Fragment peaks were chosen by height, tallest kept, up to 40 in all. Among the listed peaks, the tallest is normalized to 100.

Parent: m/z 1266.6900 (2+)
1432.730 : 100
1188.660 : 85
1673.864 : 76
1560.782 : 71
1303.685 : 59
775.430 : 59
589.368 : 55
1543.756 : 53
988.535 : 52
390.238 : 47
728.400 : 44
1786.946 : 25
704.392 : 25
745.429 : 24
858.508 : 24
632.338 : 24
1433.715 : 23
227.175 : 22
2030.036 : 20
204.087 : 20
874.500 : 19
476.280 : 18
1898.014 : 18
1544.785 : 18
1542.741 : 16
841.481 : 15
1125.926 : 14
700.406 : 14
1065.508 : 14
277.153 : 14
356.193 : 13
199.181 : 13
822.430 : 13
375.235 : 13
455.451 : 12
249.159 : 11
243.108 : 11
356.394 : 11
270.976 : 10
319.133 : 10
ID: IIYLNQLLQEDSLNVADLTSLR selected as M+1
Est. probability: 0.90
Next best: -
Modified residues: none; Elemental formula: C112H187N29O37; Monoisotopic mass: 2530.3643 Da; Share of listed intensity explained: 80%; Bonds covered: 15 of 21; Protein: Proteasome activator complex subunit 2 (PSME2, Q9UL46); Location: 40-61; Measured neutral mass: 2531.365 Da (M+1 peak); Residues the ladder does not order: L4-Q6, S12-L13, S20-R22
Peaks accounted for:
y3 375.235
y4 476.280
y5 589.368
y6 704.392
y7 775.430
y8 874.500
y9 988.535
y11 1188.660
y12 1303.685
y13 1432.730
y14 1560.782
y15 1673.864
y16 1786.946
b2 227.175
b3 390.238
b6 745.429
b7 858.508
y14-NH3 1543.756
b6-NH3 728.400
b7-NH3 841.481
a2 199.181
NQ internal 243.108
IY-CO internal 249.159
IY internal 277.153
LNQ internal 356.193

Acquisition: organism=Homo sapiens. Cleaved with trypsin. Precursors were fragmented using HCD.